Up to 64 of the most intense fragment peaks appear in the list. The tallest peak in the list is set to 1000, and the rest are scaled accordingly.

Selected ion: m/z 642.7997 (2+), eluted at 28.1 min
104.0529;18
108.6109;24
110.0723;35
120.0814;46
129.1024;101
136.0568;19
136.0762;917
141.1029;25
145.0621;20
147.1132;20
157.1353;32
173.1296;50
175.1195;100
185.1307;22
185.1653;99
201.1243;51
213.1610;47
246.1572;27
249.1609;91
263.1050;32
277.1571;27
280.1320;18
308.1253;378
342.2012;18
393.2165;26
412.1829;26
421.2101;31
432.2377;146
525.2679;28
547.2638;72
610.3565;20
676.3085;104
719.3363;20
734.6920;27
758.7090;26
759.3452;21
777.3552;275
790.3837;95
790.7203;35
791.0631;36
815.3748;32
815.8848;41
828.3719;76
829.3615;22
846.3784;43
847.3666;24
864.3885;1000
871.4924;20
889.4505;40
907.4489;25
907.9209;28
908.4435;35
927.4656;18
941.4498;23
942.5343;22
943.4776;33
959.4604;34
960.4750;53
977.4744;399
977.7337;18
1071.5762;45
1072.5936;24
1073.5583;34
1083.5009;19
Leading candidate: SGYLSTEDWAR, probability 99%
Molecular formula: C56H81N15O20; Matched intensity: 73%; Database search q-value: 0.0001; Protein match: Replicative DNA helicase (SAMN02745219_00818, A0A1M6D4N8); Position in protein: 261-271; Order taken from the database: S1-G2
Fragment ions:
m/z 175.1195: y1
m/z 246.1572: y2
m/z 432.2377: y3
m/z 547.2638: y4
m/z 676.3085: y5
m/z 777.3552: y6
m/z 864.3885: y7
m/z 977.4744: y8
m/z 145.0621: b2
m/z 308.1253: b3
m/z 421.2101: b4
m/z 759.3452: y6-18
m/z 846.3784: y7-18
m/z 847.3666: y7-17
m/z 959.4604: y8-18
m/z 280.1320: a3
m/z 393.2165: a4
m/z 173.1296: int LS-28
m/z 201.1243: int LS
m/z 249.1609: int YL-28
m/z 277.1571: int YL
m/z 136.0762: imm(Y)

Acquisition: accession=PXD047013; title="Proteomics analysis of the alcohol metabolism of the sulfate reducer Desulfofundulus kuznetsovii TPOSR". The specimen is from Desulfofundulus sp. TPOSR. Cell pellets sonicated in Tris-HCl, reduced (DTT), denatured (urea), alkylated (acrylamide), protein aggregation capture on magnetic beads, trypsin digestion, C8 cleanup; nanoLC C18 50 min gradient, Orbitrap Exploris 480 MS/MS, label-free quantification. enzyme=trypsin. Spectra from Orbitrap Exploris 480, fragmentation method HCD.